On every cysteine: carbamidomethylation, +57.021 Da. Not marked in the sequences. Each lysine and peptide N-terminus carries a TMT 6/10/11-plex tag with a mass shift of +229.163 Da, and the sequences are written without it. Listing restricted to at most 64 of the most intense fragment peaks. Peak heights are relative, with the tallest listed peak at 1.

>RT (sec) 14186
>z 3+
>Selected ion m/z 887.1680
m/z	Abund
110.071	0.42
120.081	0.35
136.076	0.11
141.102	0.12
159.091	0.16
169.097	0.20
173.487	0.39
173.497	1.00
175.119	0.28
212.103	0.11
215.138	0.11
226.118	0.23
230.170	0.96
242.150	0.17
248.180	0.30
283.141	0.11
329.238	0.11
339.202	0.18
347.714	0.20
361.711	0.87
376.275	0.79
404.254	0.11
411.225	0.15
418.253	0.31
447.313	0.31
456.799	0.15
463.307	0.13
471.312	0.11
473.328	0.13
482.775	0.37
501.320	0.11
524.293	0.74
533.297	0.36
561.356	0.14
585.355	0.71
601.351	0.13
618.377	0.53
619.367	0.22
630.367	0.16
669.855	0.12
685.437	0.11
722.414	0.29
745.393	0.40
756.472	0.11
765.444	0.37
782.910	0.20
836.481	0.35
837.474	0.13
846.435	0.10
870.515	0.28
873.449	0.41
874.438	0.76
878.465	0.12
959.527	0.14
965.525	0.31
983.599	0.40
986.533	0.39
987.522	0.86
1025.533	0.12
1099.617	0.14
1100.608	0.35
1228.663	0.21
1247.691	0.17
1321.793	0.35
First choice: VAANHLETLCPQIINAALALAAR, probability 0.99
PTMs: only the fixed ones | Precursor error: -0.8 ppm | Bonds covered: 13 of 22 | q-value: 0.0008 | Observed mass: 2658.482 Da
Ions assigned: 110.071 is imm(H), 175.119 is y1, 230.170 is intact tag, 329.238 is b1, 339.202 is int. PQI, 361.711 is b5^2, 418.253 is b6^2, 471.312 is b3, 482.775 is b7^2, 524.293 is b8-H2O^2, 533.297 is b8^2, 585.355 is b4, 669.855 is b10^2, 685.437 is y7, 722.414 is b5, 756.472 is y8, 870.515 is y9, 983.599 is y10, 1321.793 is y13
Looks chimeric with: GTLEDQIISANPLLEAFGNAK (3+, m/z 887.16): 376.275 is y1, 447.313 is y2, 501.320 is b3, 561.356 is y3, 618.377 is y4, 630.367 is b4, 745.393 is b5, 765.444 is y5, 836.481 is y6, 873.449 is b6, 965.525 is y7, 986.533 is b7, 1099.617 is b8

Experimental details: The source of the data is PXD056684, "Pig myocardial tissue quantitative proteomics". The sample was taken from Sus scrofa domesticus. Experimental condition: strain: Large White; material: myocardial tissue. Digestion: trypsin. Peptides were fragmented with HCD and the spectra were recorded on Orbitrap Fusion.